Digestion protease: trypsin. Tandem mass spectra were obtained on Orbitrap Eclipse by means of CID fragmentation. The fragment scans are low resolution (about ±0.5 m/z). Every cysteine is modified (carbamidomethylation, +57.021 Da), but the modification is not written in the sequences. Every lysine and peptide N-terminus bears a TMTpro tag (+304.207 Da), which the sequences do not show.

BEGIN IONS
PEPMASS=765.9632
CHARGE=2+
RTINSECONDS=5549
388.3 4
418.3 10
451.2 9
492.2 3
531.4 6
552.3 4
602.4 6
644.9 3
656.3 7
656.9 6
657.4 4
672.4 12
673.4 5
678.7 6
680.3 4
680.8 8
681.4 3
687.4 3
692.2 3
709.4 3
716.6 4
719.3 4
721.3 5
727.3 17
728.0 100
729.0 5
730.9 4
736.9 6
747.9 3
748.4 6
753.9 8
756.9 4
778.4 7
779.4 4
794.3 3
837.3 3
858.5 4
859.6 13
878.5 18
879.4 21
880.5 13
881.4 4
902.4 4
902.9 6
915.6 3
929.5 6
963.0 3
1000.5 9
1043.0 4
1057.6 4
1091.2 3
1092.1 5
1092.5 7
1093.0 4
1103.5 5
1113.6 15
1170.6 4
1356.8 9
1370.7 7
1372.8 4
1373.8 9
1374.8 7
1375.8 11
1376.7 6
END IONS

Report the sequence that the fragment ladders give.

The precursor has m/z 765.9632 and charge 2+, which gives a neutral mass of 1529.912 Da.

For the y series, read from the C-terminus and start from water plus a proton (19.018):
y 672.4: +653.4 = an unread stretch
y 858.5: +186.1 = possibly W, or A + D, or E + G, or S + V
y 929.5: +71.0 = A
y 1000.5: +71.0 = A
y 1113.6: +113.1 = L/I
Delta (MH+ - last y): 417.3 = L/I with the terminal +304.21

b-ion series, N-terminus onward, starting at 1.007 (a proton):
b1 418.3: +417.3 = L/I with the terminal +304.21
b2 531.4: +113.1 = L/I
b3 602.4: +71.0 = A
b 859.6: +257.2 = possibly A + W, or C(+57.02) + P, or E + Q, or R + T
b 1057.6: +198.0 = possibly P + T, or V + V
b 1170.6: +113.0 = L/I
b 1356.8: +186.2 = possibly W, or A + D, or E + G, or S + V
MH+ less water exceeds the last b ion by 156.1, corresponding to R

These singly charged ions give only part of the sequence: LLAA{186.1}{198.0}L{186.2}R. Any L could be I.

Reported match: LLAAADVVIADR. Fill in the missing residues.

186.1 = AD (calculated 186.064)
198.0 = VV (calculated 198.137)
186.2 = AD (calculated 186.064)
Its calculated mass is 1529.910 Da, and the precursor gives 1529.912.

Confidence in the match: 99%
Annotated peaks: 672.4: y6, 858.5: y8 +AD, 929.5: y9 +A, 1000.5: y10 +A, 1113.6: y11 +L, 418.3: b1 +L, 531.4: b2 +L, 602.4: b3 +A, 859.6: b6 +AAD, 1057.6: b8 +VV, 1170.6: b9 +I, 1356.8: b11 +AD, 716.6: a5